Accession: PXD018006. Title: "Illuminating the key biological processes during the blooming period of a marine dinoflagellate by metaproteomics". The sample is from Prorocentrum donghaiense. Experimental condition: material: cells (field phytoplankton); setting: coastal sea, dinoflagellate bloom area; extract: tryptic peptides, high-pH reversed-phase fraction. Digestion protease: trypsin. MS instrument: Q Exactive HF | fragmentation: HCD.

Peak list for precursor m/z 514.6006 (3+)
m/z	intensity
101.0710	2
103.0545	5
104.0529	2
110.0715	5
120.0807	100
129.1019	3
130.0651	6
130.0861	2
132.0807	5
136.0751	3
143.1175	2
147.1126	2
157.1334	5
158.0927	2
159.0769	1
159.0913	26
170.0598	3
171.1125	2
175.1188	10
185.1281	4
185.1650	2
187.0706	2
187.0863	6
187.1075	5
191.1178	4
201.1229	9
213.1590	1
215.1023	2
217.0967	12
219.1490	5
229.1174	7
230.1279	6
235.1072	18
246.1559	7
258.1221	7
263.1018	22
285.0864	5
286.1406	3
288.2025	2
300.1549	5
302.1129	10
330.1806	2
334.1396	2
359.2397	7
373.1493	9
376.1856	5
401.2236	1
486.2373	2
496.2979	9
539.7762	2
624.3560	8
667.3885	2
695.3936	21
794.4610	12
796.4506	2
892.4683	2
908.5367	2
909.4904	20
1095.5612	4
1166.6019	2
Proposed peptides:
1. FDLAWDVAQHLAR (confidence 99%)
Modifications: none | Formula: C71H104N20O19 | Protein: glycerol-3-phosphate dehydrogenase (PCOR1329_LOCUS14856, A0ABN9QWU4) | Protein positions: 559-571
Fragment matches:
y1	175.1188
y2	246.1559
y3	359.2397
y4	496.2979
y5	624.3560
y6	695.3936
y7	794.4610
y8	909.4904
y9	1095.5612
y10	1166.6019
b2	263.1018
b3	376.1856
y1-NH3	158.0927
y8-NH3	892.4683
y9-NH3^2+	539.7762
a2	235.1072
internal VA-CO	143.1175
internal LA-CO	157.1334
internal VA	171.1125
internal LA	185.1281
internal DV-CO	187.1075
internal DL-CO	201.1229
internal DV	215.1023
internal DL	229.1174
internal AW-CO	230.1279
internal AW	258.1221
internal DVA	286.1406
internal DLA	300.1549
internal WD	302.1129
internal AWD	373.1493
internal DLAW	486.2373
imm(Q)	101.0710
imm(H)	110.0715
imm(F)	120.0807
imm(W)	159.0913